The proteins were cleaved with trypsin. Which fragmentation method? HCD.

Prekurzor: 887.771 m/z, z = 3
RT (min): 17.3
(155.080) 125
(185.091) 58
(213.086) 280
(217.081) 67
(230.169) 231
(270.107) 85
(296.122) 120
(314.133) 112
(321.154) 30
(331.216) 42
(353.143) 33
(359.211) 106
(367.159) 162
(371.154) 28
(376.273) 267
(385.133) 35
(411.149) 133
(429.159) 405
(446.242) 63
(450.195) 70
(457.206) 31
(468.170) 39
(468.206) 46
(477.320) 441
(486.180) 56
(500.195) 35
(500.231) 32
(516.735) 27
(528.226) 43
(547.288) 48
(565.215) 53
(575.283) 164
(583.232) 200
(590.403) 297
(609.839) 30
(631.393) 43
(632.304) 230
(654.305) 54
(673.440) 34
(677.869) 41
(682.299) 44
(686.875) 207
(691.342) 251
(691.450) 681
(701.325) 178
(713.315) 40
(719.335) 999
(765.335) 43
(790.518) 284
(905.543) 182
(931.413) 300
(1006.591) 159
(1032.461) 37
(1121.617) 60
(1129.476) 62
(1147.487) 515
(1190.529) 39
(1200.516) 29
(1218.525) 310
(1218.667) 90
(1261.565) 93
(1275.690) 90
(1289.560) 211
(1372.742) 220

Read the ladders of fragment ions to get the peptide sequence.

The precursor, m/z 887.771 with charge state 3+, has neutral mass 2660.291 Da.

The y series is read from the C-terminus and starts from water plus a proton (19.018):
y1 376.273: +357.255 = K(+229.16)
y2 477.320: +101.047 = T
y3 590.403: +113.083 = L/I
y4 691.450: +101.047 = T
y5 790.518: +99.068 = V
y6 905.543: +115.025 = D
y7 1006.591: +101.048 = T
y8 1121.617: +115.026 = D
y9 1218.667: +97.050 = P
y10 1275.690: +57.023 = G
y11 1372.742: +97.052 = P
The gap from the last y ion to the whole peptide (MH+) is 1288.56, which corresponds to a gap of unknown composition

Starting from a proton (1.007), the b series reads from the N-terminus:
b1 359.211: +358.204 = E with the terminal +229.16
b2 446.242: +87.031 = S
b3 575.283: +129.041 = E
b4 632.304: +57.021 = G
b5 719.335: +87.031 = S
b7 931.413: +212.078 = a mass that would fit D + P
b8 1032.461: +101.048 = T
b9 1147.487: +115.026 = D
b10 1218.525: +71.038 = A
b11 1289.560: +71.035 = A

That gives [+229.1629]-ESEGS{212.078}TDAAPGPDTDVTLTK[+229.1629]; these steps do not settle the rest. Any L could be I.

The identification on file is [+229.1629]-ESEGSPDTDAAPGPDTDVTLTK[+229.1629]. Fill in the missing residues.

Gap 212.078 -> PD (212.080)
Peptide mass: 2660.307 Da (calculated).

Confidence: 99%
Fragment annotation: [(155.080, "internal PG"), (185.091, "internal SP"), (213.086, "internal PD"), (217.081, "internal SE"), (230.169, "intact tag"), (270.107, "internal GPD"), (296.122, "internal PDT-H2O"), (314.133, "internal PDT"), (331.216, "a1"), (359.211, "b1"), (367.159, "internal PGPD"), (371.154, "internal EGSP"), (376.273, "y1"), (429.159, "internal PDTD"), (446.242, "b2"), (468.206, "internal PGPDT"), (477.320, "y2"), (500.195, "internal PDTDA"), (528.226, "internal PDTDV"), (547.288, "a3"), (575.283, "b3"), (583.232, "internal PGPDTD"), (590.403, "y3"), (609.839, "y9^2"), (632.304, "b4"), (673.440, "y4-H2O"), (677.869, "y11-H2O^2"), (686.875, "y11^2"), (691.342, "a5"), (691.450, "y4"), (701.325, "b5-H2O"), (719.335, "b5"), (790.518, "y5"), (905.543, "y6"), (931.413, "b7"), (1006.591, "y7"), (1032.461, "b8"), (1121.617, "y8"), (1129.476, "b9-H2O"), (1147.487, "b9"), (1190.529, "a10"), (1200.516, "b10-H2O"), (1218.525, "b10"), (1218.667, "y9"), (1261.565, "a11"), (1275.690, "y10"), (1289.560, "b11"), (1372.742, "y11")]